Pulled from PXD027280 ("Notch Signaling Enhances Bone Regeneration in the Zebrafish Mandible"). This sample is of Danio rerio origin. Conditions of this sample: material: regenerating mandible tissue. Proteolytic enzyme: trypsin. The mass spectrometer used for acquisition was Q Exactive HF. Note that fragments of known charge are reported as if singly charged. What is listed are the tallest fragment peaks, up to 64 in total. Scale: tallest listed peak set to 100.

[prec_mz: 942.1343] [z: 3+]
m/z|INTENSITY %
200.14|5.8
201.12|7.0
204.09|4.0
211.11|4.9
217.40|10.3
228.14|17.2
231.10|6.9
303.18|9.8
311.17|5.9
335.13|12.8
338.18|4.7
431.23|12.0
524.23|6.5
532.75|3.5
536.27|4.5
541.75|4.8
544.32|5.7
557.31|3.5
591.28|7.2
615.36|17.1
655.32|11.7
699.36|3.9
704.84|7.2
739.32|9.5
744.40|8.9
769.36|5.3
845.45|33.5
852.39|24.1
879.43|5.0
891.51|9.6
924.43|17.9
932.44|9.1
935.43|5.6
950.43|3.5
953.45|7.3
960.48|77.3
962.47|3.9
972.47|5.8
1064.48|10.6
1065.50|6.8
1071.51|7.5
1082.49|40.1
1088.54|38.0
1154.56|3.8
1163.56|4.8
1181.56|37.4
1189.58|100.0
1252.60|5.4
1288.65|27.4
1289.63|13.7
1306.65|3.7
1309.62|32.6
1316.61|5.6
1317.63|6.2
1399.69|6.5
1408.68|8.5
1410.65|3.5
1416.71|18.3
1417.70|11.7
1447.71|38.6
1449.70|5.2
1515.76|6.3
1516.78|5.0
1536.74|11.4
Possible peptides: {"AWHESQITEVQVQVTQN(+0.98)TEALQGAR": 0.99}
Modifications: deamidation on N17
Formula: C120H190N36O43
Error: +0.8 ppm
Intensity explained: 77%
Cleavages seen: 18 of 24
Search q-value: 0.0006
Observed mass: 2823.381 Da
Order not shown by the fragments: A1-E4, S5-Q6, G23-R25
Interpreted peaks: y3 (303.18), y4 (431.23), y5 (544.32), y6 (615.36), y7 (744.40), y8 (845.45), y9 (960.48), y10 (1088.54), y11 (1189.58), y12 (1288.65), y13 (1416.71), y14 (1515.76), b4 (524.23), b6 (739.32), b7 (852.39), b8 (953.45), b9 (1082.49), b9^2+ (541.75), b10 (1181.56), b10^2+ (591.28), b11 (1309.62), b11^2+ (655.32), b12 (1408.68), b12^2+ (704.84), b13 (1536.74), y10-NH3 (1071.51), y13-NH3 (1399.69), b8-H2O (935.43), b9-H2O (1064.48), b9-H2O^2+ (532.75), b10-H2O (1163.56), b16-NH3^2+ (924.43), b22-H2O^2+ (1252.60), VQ-CO internal (200.14), VT internal (201.12), VQ internal (228.14), TE internal (231.10)